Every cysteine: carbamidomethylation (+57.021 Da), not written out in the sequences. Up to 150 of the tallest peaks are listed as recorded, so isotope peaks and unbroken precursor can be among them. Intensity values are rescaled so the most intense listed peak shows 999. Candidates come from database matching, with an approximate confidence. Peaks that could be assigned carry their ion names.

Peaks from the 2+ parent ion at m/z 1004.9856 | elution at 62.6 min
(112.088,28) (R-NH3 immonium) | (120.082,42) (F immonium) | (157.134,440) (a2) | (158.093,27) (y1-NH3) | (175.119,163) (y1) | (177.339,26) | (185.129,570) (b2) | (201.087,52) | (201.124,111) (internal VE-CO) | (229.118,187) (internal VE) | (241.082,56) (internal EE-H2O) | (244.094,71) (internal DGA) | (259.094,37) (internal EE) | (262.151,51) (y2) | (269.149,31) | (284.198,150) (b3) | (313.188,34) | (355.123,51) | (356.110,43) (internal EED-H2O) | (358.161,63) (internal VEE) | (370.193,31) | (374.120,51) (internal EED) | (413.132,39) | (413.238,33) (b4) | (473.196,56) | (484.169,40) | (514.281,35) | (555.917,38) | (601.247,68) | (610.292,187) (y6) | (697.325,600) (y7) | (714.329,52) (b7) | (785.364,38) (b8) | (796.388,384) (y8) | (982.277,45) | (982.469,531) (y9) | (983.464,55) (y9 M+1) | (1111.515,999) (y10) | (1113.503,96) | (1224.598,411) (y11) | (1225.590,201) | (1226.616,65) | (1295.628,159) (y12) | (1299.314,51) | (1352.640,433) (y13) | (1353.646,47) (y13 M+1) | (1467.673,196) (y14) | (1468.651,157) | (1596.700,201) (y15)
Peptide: AIVEEDGAIEWVSGSFGSR
Conf.: 99%
Competing matches: none
Molecular formula: C88H133N23O31 | Monoisotopic mass: 2007.9538 Da | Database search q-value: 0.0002 | Precursor neutral mass: 2007.957 Da | Order not fixed by the main ion series: A1-I2, G14-G17

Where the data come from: The protease here was trypsin. Instrument of acquisition: Q Exactive.